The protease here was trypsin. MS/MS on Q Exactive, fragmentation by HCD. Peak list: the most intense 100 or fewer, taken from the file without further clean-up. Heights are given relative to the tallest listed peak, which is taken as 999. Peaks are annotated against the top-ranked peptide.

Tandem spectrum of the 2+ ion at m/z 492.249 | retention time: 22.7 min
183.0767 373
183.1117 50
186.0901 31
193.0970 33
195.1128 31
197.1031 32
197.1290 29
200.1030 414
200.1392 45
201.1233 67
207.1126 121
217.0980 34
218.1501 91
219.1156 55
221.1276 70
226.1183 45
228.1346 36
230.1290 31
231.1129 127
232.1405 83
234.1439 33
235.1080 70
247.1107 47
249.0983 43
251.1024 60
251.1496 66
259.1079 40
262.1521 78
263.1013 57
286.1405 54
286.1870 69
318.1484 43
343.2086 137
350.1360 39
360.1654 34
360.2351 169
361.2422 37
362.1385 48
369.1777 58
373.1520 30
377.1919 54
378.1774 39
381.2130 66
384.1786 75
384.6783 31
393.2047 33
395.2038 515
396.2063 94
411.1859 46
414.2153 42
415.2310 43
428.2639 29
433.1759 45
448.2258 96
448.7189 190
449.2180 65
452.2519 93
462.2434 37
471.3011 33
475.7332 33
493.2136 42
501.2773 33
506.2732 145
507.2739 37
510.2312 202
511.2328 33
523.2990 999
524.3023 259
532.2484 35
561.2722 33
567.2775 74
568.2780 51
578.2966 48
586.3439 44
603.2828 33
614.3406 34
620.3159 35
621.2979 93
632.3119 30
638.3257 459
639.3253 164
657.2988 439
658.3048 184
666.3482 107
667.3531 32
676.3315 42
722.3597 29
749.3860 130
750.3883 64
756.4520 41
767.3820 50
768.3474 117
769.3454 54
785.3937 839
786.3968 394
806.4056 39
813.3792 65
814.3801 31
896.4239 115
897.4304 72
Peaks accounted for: y7-CH4SO = 749.39, y6 = 666.35, y4 = 452.25, y2 = 218.15, y5 = 567.28, y2-NH3 = 201.12, y3 = 381.21, y7 = 813.38, y7-CH4SO iso1 = 750.39, y5 iso1 = 568.28, y2-H2O = 200.14, b3 = 318.15, b5 = 532.25, b6 = 603.28, y6 iso1 = 667.35, y7 iso1 = 814.38
Best candidate: AVM[Oxidation]VDAYAK, high
Modified residues: oxidation on M3; Calculated monoisotopic mass: 982.4794 Da; Share of listed intensity explained: 10%; Bond coverage: 6 of 8; Precursor neutral mass: 982.483 Da; Stretches of unproven order: A1-V2, A8-K9